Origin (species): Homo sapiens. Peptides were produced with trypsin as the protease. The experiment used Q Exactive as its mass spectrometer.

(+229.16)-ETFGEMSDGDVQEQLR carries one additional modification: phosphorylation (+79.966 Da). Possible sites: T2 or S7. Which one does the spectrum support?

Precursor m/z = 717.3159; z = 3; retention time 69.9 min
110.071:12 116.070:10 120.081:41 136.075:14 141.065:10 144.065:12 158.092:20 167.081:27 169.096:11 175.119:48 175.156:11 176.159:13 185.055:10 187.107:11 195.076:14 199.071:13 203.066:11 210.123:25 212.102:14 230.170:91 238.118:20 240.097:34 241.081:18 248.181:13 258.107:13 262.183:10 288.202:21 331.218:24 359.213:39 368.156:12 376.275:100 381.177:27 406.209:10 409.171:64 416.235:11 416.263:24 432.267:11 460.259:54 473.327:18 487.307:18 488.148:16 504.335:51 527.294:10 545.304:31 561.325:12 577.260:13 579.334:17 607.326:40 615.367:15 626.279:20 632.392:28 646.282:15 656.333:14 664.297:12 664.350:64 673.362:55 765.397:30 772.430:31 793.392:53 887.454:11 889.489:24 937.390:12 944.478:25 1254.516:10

The signal assigned to b2+ at 460.259, b4+ at 664.350 and b5+ at 793.392 is compatible with S7 and not with T2. Modification site S7, peptide (+229.16)-ETFGEMS(+79.97)DGDVQEQLR.

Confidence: 99%
Peak assignments:
| m/z | ion |
|---|---|
| 230.170 | cleaved tag |
| 664.350 | b4+ |
| 673.362 | y5+ |
| 460.259 | b2+ |
| 793.392 | b5+ |
| 175.119 | y1+ |
| 120.081 | imm(F) |
| 607.326 | b3+ |
| 359.213 | b1+ |
| 240.097 | internal QE-H2O |
| 772.430 | y6+ |
| 545.304 | y4+ |
| 765.397 | a5+ |
| 944.478 | y8+ |
| 331.218 | a1+ |
| 416.263 | y3+ |
| 288.202 | y2+ |
| 158.092 | y1-NH3+ |
| 579.334 | a3+ |
| 656.333 | y5-NH3+ |
| 258.107 | internal QE |
| 887.454 | y7+ |
| 432.267 | a2+ |
| 527.294 | y4-H2O+ |